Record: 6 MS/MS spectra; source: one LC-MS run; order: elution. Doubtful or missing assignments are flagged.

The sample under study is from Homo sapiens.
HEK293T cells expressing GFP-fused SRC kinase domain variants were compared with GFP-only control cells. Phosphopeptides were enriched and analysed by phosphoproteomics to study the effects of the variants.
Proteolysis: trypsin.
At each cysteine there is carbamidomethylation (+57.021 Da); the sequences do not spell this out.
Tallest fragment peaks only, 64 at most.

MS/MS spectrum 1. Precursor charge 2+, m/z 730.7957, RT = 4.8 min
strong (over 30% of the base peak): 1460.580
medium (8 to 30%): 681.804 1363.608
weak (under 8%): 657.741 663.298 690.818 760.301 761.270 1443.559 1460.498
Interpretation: HRNS(ph)ADYSSESK, probability 55% or anything else, probability 45%
Matched peaks: b6 (761.270), b11²⁺ (657.741), b6-H3PO4 (663.298), prec-H3PO4²⁺ (681.804), prec (1460.580)

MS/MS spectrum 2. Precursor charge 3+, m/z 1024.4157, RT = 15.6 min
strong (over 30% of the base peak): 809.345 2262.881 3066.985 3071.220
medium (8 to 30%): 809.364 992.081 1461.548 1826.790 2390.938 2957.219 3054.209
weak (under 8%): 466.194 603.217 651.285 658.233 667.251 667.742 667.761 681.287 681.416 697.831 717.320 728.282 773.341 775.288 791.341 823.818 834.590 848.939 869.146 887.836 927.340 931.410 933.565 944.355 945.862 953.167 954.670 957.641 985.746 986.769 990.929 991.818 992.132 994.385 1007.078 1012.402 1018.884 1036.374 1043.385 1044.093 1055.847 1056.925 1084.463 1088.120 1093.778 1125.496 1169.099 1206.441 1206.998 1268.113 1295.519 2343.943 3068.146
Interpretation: QSSYSQQPYNNQGQQQNM(ox)ESS(ph)GSQGGR, probability 60% or QSSYSQQPYNNQGQQQNM(ox)ESSGS(ph)QGGR, probability 25% or anything else, probability 15%
From protein: TATA-binding protein-associated factor 2N (TAF15, Q92804)
Matched peaks for the leading candidate: y7 (728.282), y9 (944.355), y11²⁺ (603.217), y12²⁺ (667.251), y13 (1461.548), y15²⁺ (823.818), y16²⁺ (887.836), y20 (2262.881), y21 (2390.938), b4 (466.194), b6 (681.287), b7 (809.345), b20 (2343.943), y8-H3PO4 (717.320), y12-H2O²⁺ (658.233), b7-H2O (791.341), prec (3071.220)

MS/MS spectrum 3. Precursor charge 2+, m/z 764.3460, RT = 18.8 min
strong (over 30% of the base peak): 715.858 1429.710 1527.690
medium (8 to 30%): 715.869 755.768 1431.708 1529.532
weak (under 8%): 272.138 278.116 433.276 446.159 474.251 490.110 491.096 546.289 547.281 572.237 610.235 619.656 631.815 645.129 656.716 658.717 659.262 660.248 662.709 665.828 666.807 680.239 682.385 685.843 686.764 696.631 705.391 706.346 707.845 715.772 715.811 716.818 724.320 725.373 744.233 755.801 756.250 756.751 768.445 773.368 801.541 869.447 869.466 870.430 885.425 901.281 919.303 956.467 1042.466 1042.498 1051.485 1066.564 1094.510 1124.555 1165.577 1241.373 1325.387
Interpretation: VSPAHS(ph)PPENGLDK, probability 35% or VS(ph)PAHSPPENGLDK, probability 25% or anything else, probability 40%
Matched peaks for the leading candidate: y5 (546.289), y8 (869.447), b6 (659.262), y13-H3PO4²⁺ (665.828), b5-H2O (474.251), prec (1527.690)

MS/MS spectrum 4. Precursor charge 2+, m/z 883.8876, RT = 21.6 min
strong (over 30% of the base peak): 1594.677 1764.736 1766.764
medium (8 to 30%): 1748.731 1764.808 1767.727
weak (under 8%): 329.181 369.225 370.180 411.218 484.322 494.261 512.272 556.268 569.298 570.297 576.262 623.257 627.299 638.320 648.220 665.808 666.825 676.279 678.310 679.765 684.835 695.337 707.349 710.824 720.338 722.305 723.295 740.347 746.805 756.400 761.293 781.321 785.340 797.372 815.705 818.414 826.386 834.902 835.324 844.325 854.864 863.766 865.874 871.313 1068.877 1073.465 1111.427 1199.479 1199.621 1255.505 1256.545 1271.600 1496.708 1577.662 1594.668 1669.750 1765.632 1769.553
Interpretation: ATPELGSSENSASS(ph)PPR, probability 70% or ATPELGSSENSAS(ph)SPPR, probability 30%
From protein: Fanconi anemia group J protein (BRIP1, Q9BX63)
Matched peaks for the leading candidate: y3 (369.225), y5 (623.257), y7 (781.321), y10 (1111.427), y12 (1255.505), y15 (1594.677), b5 (512.272), b6 (569.298), b11 (1073.465), y6-H2O (676.279), y15-H3PO4 (1496.708), y15-NH3 (1577.662), b5-H2O (494.261), b7-H2O (638.320), prec-H3PO4²⁺ (834.902), prec (1766.764)

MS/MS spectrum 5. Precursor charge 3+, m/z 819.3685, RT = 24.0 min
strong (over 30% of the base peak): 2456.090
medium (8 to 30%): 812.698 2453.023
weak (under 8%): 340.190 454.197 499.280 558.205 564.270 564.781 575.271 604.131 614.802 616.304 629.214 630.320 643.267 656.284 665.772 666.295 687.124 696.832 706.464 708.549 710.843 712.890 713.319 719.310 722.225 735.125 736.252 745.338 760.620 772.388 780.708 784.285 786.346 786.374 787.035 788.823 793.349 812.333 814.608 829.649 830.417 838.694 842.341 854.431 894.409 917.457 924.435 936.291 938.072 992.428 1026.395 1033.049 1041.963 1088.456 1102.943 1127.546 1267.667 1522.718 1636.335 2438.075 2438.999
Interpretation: S(ph)HTSEGAHLDITPNSGAAGNSAGPK, probability 50% or SHTS(ph)EGAHLDITPNSGAAGNSAGPK, probability 5% or anything else, probability 45%
Matched peaks for the leading candidate: y7 (630.320), y9 (772.388), y13 (1127.546), y13²⁺ (564.270), y14²⁺ (614.802), b10²⁺ (558.205), b12-H2O²⁺ (656.284)

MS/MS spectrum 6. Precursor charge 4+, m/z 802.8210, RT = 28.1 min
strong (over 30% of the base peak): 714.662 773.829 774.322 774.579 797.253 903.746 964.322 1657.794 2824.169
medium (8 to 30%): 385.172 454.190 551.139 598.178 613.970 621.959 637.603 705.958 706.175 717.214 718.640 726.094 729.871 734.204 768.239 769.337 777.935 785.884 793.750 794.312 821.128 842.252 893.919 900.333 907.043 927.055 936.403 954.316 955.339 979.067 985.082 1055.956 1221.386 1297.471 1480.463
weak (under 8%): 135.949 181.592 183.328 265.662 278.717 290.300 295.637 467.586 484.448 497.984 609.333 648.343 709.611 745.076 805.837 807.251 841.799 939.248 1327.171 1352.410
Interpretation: GTEPS(ph)TDGETS(ph)EAESNYSVSEHHDTILR, probability 40% or GTEPS(ph)TDGET(ph)SEAESNYSVSEHHDTILR, probability 10% or GTEPS(ph)T(ph)DGETSEAESNYSVSEHHDTILR, probability 10% or GTEPST(ph)DGETS(ph)EAESNYSVSEHHDTILR, probability 5% or anything else, probability 35%
Matched peaks for the leading candidate: y13²⁺ (785.884), y14 (1657.794), y15²⁺ (893.919), y18³⁺ (718.640), b4 (385.172), b7 (768.239), b9 (954.316), b5-H3PO4 (454.190), b8-H2O (807.251)